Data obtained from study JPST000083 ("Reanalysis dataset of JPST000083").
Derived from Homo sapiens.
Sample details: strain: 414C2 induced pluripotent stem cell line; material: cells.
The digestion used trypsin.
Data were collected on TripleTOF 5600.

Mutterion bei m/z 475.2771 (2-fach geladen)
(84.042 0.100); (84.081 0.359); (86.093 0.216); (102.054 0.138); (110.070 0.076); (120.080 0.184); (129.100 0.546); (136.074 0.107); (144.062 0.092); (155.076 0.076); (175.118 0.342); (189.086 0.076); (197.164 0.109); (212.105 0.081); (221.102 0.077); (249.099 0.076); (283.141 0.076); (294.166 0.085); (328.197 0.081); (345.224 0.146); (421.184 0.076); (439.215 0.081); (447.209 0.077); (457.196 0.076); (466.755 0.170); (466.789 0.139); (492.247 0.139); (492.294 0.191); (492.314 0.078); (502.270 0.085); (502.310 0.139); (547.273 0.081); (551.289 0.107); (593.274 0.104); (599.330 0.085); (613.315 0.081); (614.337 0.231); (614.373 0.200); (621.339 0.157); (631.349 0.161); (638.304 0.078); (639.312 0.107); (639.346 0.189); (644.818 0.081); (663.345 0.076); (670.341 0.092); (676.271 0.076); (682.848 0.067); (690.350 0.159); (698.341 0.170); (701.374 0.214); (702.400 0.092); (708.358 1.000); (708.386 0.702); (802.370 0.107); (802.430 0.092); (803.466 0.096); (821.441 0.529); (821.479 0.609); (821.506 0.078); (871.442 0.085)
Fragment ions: 175.118 y1 +R, 345.224 y3 +GI, 492.294 y4 +F, 621.339 y5 +E, 708.358 y6 +S, 821.441 y7 +L, 328.197 y3-NH3, 690.350 y6-H2O, 294.166 b5-H2O^2, 466.755 prec-NH3^2, 84.081 imm K-NH3, 86.093 imm L/I, 102.054 imm E, 120.080 imm F
Call: KLSEFGIR (confident)
Mods: none; Molecular formula: C43H72N12O12; Precursor mass error: +0.4 ppm; Source protein: SUMO-activating enzyme subunit 2 (UBA2, Q9UBT2); Residues: 505-512; Species: Homo sapiens; Order not shown by the fragments: G6-I7